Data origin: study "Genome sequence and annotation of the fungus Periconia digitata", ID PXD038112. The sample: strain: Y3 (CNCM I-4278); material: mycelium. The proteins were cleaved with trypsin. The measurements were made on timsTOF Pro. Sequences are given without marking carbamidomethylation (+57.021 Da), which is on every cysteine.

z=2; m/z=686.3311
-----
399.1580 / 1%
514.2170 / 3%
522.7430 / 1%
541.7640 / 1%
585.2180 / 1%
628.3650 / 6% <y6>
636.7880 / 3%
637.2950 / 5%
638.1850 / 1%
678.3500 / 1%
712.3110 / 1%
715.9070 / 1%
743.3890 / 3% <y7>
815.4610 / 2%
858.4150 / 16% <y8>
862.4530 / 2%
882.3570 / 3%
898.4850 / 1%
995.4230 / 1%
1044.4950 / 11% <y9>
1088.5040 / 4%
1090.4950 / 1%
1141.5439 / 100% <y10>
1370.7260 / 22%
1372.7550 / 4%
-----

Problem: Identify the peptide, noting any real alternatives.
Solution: {"VMPWDDAPEALK": "firm"}

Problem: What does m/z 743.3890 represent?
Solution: m/z 743.3890 = y7; the last 7 residues (DAPEALK), charge 1+.

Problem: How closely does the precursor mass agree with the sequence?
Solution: Compared with the calculated m/z (686.3343), the error amounts to -4.7 ppm.

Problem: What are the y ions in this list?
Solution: y6, y7, y8, y9 and y10.

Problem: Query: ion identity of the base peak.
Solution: Ion y10 is the peak at m/z 1141.5439: the last 10 residues (PWDDAPEALK), charge 1+.